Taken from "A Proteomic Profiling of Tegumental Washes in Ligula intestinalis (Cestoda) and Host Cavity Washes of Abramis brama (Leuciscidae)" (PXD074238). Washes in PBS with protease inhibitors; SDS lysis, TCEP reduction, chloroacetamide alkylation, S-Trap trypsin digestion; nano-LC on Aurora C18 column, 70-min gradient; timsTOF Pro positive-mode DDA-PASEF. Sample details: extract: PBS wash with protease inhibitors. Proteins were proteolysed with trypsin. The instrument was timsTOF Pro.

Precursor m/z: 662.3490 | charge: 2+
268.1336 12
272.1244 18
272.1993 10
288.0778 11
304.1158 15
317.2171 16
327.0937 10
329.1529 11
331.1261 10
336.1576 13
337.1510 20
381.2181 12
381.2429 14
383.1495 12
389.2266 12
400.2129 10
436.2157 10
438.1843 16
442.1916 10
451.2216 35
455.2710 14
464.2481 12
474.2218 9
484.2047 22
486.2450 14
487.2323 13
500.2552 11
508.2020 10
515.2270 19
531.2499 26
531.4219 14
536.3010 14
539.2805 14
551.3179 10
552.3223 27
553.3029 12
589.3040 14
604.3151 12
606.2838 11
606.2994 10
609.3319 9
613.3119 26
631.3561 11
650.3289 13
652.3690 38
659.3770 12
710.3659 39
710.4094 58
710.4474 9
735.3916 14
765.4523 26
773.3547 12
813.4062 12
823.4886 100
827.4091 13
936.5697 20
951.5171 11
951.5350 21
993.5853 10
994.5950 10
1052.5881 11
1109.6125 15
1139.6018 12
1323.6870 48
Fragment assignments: y3 (317.2171) | y5 (551.3179) | y6 (652.3690) | y7 (765.4523) | y8 (951.5350) | y9 (1052.5881) | y10 (1139.6018) | b3 (272.1244)
Peptide call: PSSTWLTAYVAK
How sure: 0.90
Next best: none close
PTMs: none | Error: -2.7 ppm | Share of listed intensity explained: 14% | Bonds covered: 7 of 11 | Specificity: one end was not made by the enzyme